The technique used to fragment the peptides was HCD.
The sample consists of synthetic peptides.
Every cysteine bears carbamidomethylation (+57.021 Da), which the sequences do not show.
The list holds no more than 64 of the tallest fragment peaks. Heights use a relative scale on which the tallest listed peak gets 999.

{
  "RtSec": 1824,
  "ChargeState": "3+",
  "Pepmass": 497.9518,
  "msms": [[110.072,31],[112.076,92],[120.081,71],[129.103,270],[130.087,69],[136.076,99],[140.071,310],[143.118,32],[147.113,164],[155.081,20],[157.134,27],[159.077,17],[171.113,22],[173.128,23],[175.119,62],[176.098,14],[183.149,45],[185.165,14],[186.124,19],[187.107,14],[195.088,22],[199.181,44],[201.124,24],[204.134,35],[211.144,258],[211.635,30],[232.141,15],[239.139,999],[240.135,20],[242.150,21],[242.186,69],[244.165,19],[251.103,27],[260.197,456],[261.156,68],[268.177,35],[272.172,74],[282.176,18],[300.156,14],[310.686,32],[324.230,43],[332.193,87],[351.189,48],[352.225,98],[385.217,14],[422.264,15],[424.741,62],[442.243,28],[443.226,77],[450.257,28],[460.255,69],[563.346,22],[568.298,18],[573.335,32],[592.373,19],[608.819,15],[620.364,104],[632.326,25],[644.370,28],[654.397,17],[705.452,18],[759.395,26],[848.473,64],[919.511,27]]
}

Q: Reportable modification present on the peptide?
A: No, none to report.

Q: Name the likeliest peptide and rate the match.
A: GHRVLGLDALQAGGK
Posterior probability: 0.99
Not ruled out: none found

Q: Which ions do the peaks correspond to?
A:
| m/z | ion |
|---|---|
| 129.103 | y1-H2O |
| 147.113 | y1 |
| 620.364 | b6 |
| 332.193 | y4 |
| 443.226 | y5-NH3 |
| 130.087 | y1-NH3 |
| 460.255 | y5 |
| 261.156 | y3 |
| 848.473 | b8 |
| 424.741 | b8^2+ |
| 351.189 | b3 |
| 204.134 | y2 |
| 573.335 | y6 |
| 310.686 | b6^2+ |
| 110.072 | Imm-H |
| 644.370 | y7 |
| 450.257 | b4 |
| 919.511 | b9 |
| 759.395 | y8 |
| 563.346 | b5 |
| 195.088 | b2 |
| 186.124 | y2-H2O |
| 282.176 | b5^2+ |
| 422.264 | a4 |
| 176.098 | b3^2+ |
| 300.156 | internal-LDA |
| 187.107 | y2-NH3 |

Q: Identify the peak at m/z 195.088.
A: m/z: 195.088 | Ion: b2 | Description: the first 2 residues (GH), charge 1+

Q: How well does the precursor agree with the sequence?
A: The m/z should be 497.9512 in theory, so the error is +1.2 ppm.